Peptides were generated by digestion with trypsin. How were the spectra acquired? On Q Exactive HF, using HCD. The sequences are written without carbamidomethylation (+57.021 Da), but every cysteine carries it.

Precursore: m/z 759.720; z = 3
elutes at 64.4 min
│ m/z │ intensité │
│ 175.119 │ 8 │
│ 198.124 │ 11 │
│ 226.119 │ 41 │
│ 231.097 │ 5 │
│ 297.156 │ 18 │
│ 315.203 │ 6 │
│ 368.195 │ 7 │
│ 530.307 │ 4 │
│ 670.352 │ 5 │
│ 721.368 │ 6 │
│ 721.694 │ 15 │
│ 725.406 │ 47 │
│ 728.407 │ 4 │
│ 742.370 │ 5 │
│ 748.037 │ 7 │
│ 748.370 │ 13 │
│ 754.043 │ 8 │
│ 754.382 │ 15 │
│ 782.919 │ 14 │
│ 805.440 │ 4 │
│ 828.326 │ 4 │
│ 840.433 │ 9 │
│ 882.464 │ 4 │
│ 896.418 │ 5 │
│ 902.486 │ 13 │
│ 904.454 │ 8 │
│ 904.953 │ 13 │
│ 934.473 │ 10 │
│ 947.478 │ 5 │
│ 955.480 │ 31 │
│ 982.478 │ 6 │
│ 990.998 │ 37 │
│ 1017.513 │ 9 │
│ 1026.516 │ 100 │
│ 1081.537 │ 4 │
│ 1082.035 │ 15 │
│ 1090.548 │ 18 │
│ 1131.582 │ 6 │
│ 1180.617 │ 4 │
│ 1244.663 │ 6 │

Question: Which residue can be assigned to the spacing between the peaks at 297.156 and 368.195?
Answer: Here the gap is 71.039, a match for alanine (A) with its residue mass of 71.037.

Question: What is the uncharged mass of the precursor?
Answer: 2276.138 Da. Working: subtract the proton mass 1.00728 from the m/z, then multiply by 3.

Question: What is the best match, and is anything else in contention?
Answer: PQAATEDDIRGQLQSHGVQAR 0.99

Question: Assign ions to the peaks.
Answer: 175.119 [y1] | 530.307 [y5] | 882.464 [y8] | 1180.617 [y11] | 725.406 [y13²⁺] | 782.919 [y14²⁺] | 840.433 [y15²⁺] | 904.953 [y16²⁺] | 955.480 [y17²⁺] | 990.998 [y18²⁺] | 1026.516 [y19²⁺] | 1090.548 [y20²⁺] | 226.119 [b2] | 297.156 [b3] | 368.195 [b4] | 982.478 [y18-NH3²⁺] | 1017.513 [y19-H2O²⁺] | 1081.537 [y20-H2O²⁺] | 1082.035 [y20-NH3²⁺] | 198.124 [a2] | 754.043 [p-NH3³⁺] | 231.097 [TE internal] | 754.382 [p-NH3³⁺ iso1]

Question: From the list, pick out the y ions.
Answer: y1, y5, y8, y11, y13, y14, y15, y16, y17, y18, y19 and y20.

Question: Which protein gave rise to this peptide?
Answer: RNA-binding protein 10 (RBM10, P98175), residues 137 to 157.